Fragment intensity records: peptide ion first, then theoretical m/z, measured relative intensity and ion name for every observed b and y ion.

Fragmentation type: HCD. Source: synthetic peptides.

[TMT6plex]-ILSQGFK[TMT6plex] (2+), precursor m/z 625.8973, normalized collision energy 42
343.254 100 b1
376.276 43 y1
456.338 41 b2
523.344 16 y2
543.370 25 b3
580.366 41 y3
671.429 13 b4
708.424 12 y4
728.450 13 b5
795.456 31 y5
875.519 3 b6
908.540 25 y6

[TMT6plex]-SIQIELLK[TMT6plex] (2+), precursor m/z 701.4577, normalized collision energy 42
317.202 85 b1
376.276 65 y1
430.286 48 b2
489.360 37 y2
558.345 100 b3
602.444 35 y3
671.429 36 b4
731.486 34 y4
800.472 76 b5
844.570 20 y5
913.556 32 b6
972.629 11 y6
1026.640 12 b7
1085.713 6 y7

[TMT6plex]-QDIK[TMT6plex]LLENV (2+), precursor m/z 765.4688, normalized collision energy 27
232.129 3 y2
358.229 15 b1
472.302 16 b4^2+
472.803 6 y6^2+
473.256 53 b2
474.256 11 y4
528.845 32 b5^2+
529.345 12 y7^2+
585.387 64 b6^2+
587.340 4 y5
649.908 100 b7^2+
706.929 64 b8^2+
943.598 5 b4
944.598 8 y6
1057.682 28 y7
1172.709 10 y8

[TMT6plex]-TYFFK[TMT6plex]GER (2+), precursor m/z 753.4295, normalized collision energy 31
175.119 100 y1
304.162 5 y2
331.218 61 b1
361.183 20 y3
494.281 30 b2
506.793 5 y6^2+
573.342 6 b5^2+
588.324 10 y7^2+
641.350 16 b3
666.374 52 b7^2+
718.441 15 y4
788.418 12 b4
865.509 24 y5
1012.578 35 y6
1175.641 66 y7
1202.697 10 b6
1331.740 93 b7

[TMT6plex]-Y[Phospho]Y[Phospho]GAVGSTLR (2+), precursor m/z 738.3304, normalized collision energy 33
175.119 100 y1
288.203 25 y2
389.251 19 y3
473.200 17 b1
476.283 21 y4
533.304 65 y5
632.373 25 y6
703.410 10 y7
760.431 12 y8
773.251 13 b3
844.288 39 b4
943.357 51 b5
1000.378 23 b6
1003.461 11 y9
1087.410 4 b7
1188.458 3 b8
1301.542 12 b9

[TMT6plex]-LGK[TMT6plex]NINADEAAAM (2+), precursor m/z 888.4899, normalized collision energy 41
150.058 10 y1
221.095 6 y2
343.254 9 b1
400.276 3 b2
549.855 27 b6^2+
585.374 10 b7^2+
642.887 100 b8^2+
707.409 50 b9^2+
742.927 17 b10^2+
757.534 2 b3
778.446 3 b11^2+
871.577 5 b4
984.661 2 b5
1098.703 2 b6
1284.768 2 b8